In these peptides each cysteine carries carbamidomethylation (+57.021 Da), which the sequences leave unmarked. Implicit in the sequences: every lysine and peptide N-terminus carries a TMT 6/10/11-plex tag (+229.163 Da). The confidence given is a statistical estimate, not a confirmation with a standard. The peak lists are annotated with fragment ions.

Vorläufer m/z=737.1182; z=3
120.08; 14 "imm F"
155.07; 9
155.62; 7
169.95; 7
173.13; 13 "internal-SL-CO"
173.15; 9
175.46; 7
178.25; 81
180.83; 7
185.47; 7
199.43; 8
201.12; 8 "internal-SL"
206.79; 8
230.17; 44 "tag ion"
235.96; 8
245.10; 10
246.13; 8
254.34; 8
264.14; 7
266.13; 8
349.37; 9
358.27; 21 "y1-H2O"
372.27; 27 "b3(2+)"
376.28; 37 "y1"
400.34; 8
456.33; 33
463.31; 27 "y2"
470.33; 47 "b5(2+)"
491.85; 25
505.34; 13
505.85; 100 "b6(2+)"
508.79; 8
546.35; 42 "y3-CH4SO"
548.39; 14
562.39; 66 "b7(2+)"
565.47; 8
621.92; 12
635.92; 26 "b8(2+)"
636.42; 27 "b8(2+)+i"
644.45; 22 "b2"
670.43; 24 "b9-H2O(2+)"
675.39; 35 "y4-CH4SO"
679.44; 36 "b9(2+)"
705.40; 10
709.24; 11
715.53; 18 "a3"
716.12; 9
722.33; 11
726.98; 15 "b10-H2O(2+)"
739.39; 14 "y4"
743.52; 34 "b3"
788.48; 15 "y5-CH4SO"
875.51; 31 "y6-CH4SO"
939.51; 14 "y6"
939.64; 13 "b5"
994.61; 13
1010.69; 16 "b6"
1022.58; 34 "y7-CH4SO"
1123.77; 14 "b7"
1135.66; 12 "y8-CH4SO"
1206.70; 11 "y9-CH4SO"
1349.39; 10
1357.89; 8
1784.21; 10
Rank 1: GKVPVALFSLEM[Oxidation]SK 99%
Modifications: oxidation on M12; Chemical formula: C93[13C]12H176N19[15N]3O26S; Calculated mass: 2208.3160 Da; Bond coverage: 10 of 13; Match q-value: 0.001; From protein: Replicative DNA helicase (Dhaf_4929, B8G0I7); Protein positions: 228-241; Protein's organism: Desulfitobacterium hafniense; Precursor neutral mass: 2208.333 Da; Order taken from the database: G1-K2, P4-V5, E11-M12

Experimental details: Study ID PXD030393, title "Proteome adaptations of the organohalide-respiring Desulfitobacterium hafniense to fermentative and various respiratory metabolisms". Source species: Desulfitobacterium hafniense DCB-2. Recorded for this sample: strain: DCB-2; material: cells; extract: OFF-Gel peptide fraction; fraction: 11. Cleaved with trypsin. Mass spectrometer Orbitrap Fusion Lumos, fragmentation HCD.